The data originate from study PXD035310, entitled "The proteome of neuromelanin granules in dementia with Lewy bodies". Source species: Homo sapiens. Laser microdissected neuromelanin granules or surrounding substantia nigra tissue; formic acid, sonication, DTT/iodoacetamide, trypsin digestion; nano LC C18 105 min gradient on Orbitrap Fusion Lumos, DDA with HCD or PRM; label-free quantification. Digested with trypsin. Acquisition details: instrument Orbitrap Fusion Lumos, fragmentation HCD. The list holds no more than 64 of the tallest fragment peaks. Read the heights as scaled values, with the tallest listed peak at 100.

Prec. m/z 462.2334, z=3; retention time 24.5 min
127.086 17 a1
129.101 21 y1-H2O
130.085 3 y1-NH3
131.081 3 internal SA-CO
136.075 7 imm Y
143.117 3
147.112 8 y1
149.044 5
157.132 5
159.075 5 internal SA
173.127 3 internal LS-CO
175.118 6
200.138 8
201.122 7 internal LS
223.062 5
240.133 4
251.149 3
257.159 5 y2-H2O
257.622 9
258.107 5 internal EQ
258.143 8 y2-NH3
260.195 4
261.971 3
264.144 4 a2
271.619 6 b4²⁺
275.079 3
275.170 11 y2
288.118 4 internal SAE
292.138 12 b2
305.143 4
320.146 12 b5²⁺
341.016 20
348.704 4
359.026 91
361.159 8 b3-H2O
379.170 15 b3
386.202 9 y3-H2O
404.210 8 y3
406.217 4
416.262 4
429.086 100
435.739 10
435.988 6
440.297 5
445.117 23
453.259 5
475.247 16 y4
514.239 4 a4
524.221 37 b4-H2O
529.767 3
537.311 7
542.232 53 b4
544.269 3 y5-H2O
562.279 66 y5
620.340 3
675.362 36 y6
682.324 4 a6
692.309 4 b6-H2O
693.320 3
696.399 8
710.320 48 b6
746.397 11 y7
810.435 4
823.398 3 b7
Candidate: [Carbamidomethyl]-PHSYPALSAEQK
Certainty: moderate
Other contenders: PH[Carbamidomethyl]SYPALSAEQK, very low
The site of the modification is ambiguous.
Precursor neutral mass: 1383.678 Da